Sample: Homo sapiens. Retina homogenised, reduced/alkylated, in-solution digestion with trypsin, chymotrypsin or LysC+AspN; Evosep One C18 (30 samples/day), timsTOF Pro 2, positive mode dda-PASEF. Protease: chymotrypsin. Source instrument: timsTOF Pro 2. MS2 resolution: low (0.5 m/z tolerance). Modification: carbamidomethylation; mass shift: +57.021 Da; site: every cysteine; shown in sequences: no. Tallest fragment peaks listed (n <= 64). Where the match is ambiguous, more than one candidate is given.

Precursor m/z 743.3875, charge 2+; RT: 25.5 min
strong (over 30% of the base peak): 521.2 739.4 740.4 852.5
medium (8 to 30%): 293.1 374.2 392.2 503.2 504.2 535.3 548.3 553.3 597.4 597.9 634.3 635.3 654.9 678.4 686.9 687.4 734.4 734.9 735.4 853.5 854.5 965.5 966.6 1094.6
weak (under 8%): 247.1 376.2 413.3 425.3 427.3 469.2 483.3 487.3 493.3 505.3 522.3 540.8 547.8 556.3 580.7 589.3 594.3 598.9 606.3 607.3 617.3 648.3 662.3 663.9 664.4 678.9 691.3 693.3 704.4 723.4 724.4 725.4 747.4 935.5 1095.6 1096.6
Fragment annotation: {"425.3": "y3 +RHL", "553.3": "y4 +Q", "739.4": "y6 +GE", "852.5": "y7 +L", "965.5": "y8 +I", "483.3": "y8^2+", "1094.6": "y9 +E", "547.8": "y9^2+", "597.4": "y10^2+ +V", "678.9": "y11^2+ +Y", "293.1": "b2 +EY", "392.2": "b3 +V", "521.2": "b4 +E", "634.3": "b5 +I", "747.4": "b6 +L", "535.3": "y4-H2O", "664.4": "y5-H2O", "374.2": "b3-H2O", "503.2": "b4-H2O", "504.2": "b4-NH3", "493.3": "a4", "606.3": "a5", "734.4": "parent-H2O^2+", "505.3": "b4-NH3 13C", "522.3": "b4 13C", "635.3": "b5 13C", "740.4": "y6 13C", "853.5": "y7 13C", "966.6": "y8 13C", "1095.6": "y9 13C"}
Best candidate: EYVEILGEQRHL - 99%
Modified residues: none | Chemical formula: C66H104N18O21 | Calculated mass: 1484.7623 Da | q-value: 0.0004 | Organism: Homo sapiens | Observed mass: 1484.760 Da | Residues the ladder does not order: G7-E8, R10-L12